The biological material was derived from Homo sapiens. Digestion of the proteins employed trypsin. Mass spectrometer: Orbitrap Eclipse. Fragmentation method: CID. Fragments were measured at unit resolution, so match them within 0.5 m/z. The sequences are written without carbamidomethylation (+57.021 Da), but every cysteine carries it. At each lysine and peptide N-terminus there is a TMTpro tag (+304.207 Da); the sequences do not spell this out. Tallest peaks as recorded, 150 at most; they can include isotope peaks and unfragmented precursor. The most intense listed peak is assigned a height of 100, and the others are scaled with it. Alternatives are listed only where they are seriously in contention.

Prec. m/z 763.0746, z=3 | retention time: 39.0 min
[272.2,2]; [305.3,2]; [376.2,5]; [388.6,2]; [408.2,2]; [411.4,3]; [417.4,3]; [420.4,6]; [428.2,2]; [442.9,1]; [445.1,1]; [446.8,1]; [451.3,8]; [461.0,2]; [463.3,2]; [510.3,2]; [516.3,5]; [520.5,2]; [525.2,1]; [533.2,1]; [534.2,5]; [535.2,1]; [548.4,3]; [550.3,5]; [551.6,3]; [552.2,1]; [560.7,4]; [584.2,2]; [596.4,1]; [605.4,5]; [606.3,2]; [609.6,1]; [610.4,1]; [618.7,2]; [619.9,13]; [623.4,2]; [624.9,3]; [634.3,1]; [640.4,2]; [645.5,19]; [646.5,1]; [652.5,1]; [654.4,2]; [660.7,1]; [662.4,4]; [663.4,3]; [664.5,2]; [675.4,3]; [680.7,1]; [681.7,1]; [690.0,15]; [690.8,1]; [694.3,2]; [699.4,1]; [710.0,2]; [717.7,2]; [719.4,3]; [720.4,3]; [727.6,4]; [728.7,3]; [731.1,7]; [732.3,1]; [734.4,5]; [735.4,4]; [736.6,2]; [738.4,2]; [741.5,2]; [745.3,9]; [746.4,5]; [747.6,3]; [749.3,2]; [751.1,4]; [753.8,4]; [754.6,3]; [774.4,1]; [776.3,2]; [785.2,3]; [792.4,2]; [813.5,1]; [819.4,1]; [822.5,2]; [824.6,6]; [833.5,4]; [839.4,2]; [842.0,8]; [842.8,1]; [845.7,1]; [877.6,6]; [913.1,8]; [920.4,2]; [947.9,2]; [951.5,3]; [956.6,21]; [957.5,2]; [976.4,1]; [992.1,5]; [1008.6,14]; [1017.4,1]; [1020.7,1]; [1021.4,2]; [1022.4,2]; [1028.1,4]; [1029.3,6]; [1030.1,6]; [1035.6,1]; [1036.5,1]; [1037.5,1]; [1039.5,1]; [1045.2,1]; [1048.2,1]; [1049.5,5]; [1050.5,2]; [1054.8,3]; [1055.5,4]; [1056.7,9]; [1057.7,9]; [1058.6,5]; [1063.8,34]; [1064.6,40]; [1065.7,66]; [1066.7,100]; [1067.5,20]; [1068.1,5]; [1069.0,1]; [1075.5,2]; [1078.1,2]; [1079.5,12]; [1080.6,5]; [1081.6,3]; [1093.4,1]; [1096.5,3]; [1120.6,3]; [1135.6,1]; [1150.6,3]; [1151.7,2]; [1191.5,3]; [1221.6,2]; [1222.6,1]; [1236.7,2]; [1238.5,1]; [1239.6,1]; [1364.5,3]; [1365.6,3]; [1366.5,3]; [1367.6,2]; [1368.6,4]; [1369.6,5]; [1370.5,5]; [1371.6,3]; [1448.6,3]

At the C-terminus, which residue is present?
Residue: arginine (R).

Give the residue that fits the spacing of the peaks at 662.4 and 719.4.
Delta = 57.0; match: glycine (G) (residue mass 57.0).

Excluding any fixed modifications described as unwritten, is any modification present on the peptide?
No, there is none to report.

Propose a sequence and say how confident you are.
ASAAGGGGSEAAGAEQALVRPR, 99%

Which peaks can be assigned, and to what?
956.6 [y21^2]; 1008.6 [b20^2]; 619.9 [y12^2]; 1079.5 [y10-NH3]; 1056.7 [b21^2]; 842.0 [y18^2]; 913.1 [y20^2]; 877.6 [y19^2]; 516.3 [b3-H2O]; 605.4 [b4]; 534.2 [b3]; 1049.5 [b10]; 1080.6 [y10-NH3+i]; 376.2 [b1]; 662.4 [b5]; 833.5 [b8]; 1120.6 [b11]; 719.4 [b6]; 1448.6 [b15]; 1191.5 [b12]; 1096.5 [y10]; 463.3 [b2]; 606.3 [b4+i]; 1050.5 [b10+i]; 535.2 [b3+i]

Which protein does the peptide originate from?
Tumor suppressor candidate 2 (TUSC2, O75896), residues 15 to 36.